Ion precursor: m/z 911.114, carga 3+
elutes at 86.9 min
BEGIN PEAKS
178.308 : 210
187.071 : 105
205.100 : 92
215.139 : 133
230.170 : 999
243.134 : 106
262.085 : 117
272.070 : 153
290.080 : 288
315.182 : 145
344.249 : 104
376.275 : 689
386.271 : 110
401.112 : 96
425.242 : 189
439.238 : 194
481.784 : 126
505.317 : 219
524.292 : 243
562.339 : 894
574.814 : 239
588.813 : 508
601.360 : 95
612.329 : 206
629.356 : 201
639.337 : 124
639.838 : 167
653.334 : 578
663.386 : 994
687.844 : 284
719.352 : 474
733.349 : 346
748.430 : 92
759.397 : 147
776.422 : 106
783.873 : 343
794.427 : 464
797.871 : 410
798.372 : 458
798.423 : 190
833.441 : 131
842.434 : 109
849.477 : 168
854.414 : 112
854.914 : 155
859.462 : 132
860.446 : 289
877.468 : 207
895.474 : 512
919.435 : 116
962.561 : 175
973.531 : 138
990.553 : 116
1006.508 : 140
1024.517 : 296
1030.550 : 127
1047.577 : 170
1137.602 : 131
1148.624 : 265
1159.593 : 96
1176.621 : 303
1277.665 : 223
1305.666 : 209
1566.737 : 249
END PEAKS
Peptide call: [TMT6plex]-RNEFTLGEEC[Carbamidomethyl]ELETMTGEK[TMT6plex] [99%]
PTMs: a TMT 6/10/11-plex tag on the N-terminus, carbamidomethylation on C10 and a TMT 6/10/11-plex tag on K19
Elemental formula: C109[13C]8H189N27[15N]2O41S2
Intensity explained: 80%
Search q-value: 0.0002
Measured neutral mass: 2730.320 Da
Peptide ends: one end was not made by the enzyme
Stretches of unproven order: N2-E3
Marked peaks: y1 = 376.275, y2 = 505.317, y3 = 562.339, y4 = 663.386, y5 = 794.427, y6 = 895.474, y7 = 1024.517, y8 = 1137.602, b1 = 386.271, b3 = 629.356, b3^2+ = 315.182, b4 = 776.422, b5 = 877.468, b5^2+ = 439.238, b6 = 990.553, b7 = 1047.577, b7^2+ = 524.292, b8 = 1176.621, b8^2+ = 588.813, b9 = 1305.666, b9^2+ = 653.334, b10^2+ = 733.349, b11^2+ = 797.871, b12^2+ = 854.414, y7-18 = 1006.508, b3-17 = 612.329, b4-17 = 759.397, b5-18 = 859.462, b5-17 = 860.446, b6-17 = 973.531, b7-17 = 1030.550, b8-17 = 1159.593, a3 = 601.360, a4 = 748.430, a5 = 849.477, a6 = 962.561, a8 = 1148.624, a9 = 1277.665, GE internal = 187.071, TL internal = 215.139, EL internal = 243.134, EC[Carbamidomethyl]-28 internal = 262.085, EC[Carbamidomethyl]-18 internal = 272.070, EC[Carbamidomethyl] internal = 290.080, cleaved tag = 230.170, b11^2+ M+1 = 798.372, b12^2+ M+1 = 854.914

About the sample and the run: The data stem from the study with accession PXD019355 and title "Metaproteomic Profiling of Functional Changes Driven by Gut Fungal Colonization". Organism of origin: Mus musculus. Conditions of this sample: material: jejunal tissue. Proteins were subjected to digestion with trypsin. Run on Orbitrap Fusion Lumos, fragmented with HCD.